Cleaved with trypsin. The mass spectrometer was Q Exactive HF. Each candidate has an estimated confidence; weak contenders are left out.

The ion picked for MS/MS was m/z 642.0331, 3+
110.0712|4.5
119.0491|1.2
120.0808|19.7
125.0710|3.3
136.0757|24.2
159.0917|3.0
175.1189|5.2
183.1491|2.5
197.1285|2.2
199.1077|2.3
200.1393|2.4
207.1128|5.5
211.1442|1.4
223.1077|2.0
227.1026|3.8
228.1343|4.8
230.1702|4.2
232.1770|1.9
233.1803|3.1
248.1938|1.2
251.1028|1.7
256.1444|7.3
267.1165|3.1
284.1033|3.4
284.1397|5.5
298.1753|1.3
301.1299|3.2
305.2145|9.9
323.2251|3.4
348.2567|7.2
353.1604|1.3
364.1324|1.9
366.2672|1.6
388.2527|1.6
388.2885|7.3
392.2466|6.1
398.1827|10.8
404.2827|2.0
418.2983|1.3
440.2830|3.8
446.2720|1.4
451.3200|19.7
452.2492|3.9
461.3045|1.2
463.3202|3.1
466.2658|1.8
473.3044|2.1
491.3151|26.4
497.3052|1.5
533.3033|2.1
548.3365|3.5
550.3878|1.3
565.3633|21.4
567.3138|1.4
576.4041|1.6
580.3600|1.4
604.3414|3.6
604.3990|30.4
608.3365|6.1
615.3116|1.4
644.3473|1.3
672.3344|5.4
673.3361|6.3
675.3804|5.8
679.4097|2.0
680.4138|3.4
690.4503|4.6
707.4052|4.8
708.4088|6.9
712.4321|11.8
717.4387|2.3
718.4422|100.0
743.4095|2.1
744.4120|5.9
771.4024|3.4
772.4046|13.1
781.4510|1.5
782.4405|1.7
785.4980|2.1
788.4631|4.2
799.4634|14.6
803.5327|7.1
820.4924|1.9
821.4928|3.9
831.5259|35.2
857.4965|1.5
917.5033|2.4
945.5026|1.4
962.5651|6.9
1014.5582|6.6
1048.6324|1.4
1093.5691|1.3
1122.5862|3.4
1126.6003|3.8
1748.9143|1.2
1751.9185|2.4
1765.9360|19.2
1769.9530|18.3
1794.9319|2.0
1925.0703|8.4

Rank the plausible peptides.
(tmtpro)-SVINIMYSFNK(tmtpro)
Match probability: 99%

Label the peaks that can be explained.
718.4422: b_4
831.5259: b_5
604.3990: b_3
491.3151: b_2
136.0757: Y immonium
565.3633: y_2
120.0808: F immonium
451.3200: y_1
799.4634: y_4
712.4321: y_3
305.2145: cleaved tag
803.5327: a_5
962.5651: b_6
392.2466: b_1
228.1343: IN internal
690.4503: a_4
548.3365: y_2-NH3
463.3202: a_2
200.1393: IN-CO internal
473.3044: b_2-H2O
223.1077: YS-CO internal
251.1028: YS internal
782.4405: y_4-NH3
576.4041: a_3
781.4510: y_4-H2O
945.5026: y_5-NH3
1093.5691: y_6

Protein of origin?
Mitochondrial outer membrane protein SLC25A46 (Slc25a46, Q5EB62), residues 142 to 152; the same sequence is also encoded elsewhere (other genes: 1).

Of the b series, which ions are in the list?
b1, b2, b3, b4, b5 and b6.

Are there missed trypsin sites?
It has none.

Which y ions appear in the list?
y1, y2, y3, y4 and y6.